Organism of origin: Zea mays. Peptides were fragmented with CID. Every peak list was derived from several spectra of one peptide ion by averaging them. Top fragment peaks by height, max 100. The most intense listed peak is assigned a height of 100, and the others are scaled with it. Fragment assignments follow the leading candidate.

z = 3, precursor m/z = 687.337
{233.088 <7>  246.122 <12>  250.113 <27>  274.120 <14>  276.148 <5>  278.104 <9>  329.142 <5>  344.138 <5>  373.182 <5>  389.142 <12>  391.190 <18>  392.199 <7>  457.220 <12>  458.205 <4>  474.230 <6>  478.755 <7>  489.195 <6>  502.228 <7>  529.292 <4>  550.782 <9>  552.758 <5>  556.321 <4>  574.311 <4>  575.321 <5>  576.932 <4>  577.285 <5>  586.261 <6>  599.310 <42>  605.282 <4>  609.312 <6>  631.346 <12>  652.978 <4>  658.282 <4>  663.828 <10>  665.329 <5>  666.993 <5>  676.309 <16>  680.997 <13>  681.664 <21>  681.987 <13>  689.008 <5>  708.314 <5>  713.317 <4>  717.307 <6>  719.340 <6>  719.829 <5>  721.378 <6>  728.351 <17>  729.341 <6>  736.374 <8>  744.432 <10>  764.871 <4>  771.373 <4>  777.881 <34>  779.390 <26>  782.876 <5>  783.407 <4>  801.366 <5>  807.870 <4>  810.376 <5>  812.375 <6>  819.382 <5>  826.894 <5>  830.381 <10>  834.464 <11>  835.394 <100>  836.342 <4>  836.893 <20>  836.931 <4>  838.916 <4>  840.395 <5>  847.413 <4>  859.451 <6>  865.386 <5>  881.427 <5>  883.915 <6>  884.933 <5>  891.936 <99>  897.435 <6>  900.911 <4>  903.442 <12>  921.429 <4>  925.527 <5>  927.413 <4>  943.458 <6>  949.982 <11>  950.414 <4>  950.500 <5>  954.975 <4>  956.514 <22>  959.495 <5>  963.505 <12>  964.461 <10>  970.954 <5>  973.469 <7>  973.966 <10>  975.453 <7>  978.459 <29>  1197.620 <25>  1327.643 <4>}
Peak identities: 835.394 [y14(2+)]; 891.936 [y15(2+)]; 599.310 [y10(2+)]; 777.881 [y13(2+)]; 250.113 [a2]; 1197.620 [y10]; 681.664 [p-17(3+)]; 391.190 [b3]; 728.351 [y12(2+)]; 681.987 [p-17(3+) iso1]; 963.505 [y8]; 457.220 [internal LDVE]; 834.464 [y7]; 663.828 [y11(2+)]; 973.966 [y16(2+) iso1]; 964.461 [y16-18(2+)]; 550.782 [y9(2+)]; 973.469 [y16(2+)]; 392.199 [b3 iso1]; 489.195 [b4-17]; 883.915 [b15-18(2+)]; 719.340 [y12-18(2+)]; 717.307 [b6-17]; 721.378 [y6]; 373.182 [b3-18]; 344.138 [internal DVE]; 826.894 [y14-17(2+)]; 276.148 [y2]; 577.285 [a5]; 719.829 [y12-17(2+)]; 605.282 [b5]; 574.311 [y5]
Putative peptide: NYLDVEEPHELFGQIEK (prob. 99%)
Elemental formula: C93H138N22O31
Monoisotopic mass: 2058.9898 Da
Explained intensity: 53%
Backbone bonds with an ion: 13 of 16
Stretches of unproven order: G13-I15, E16-K17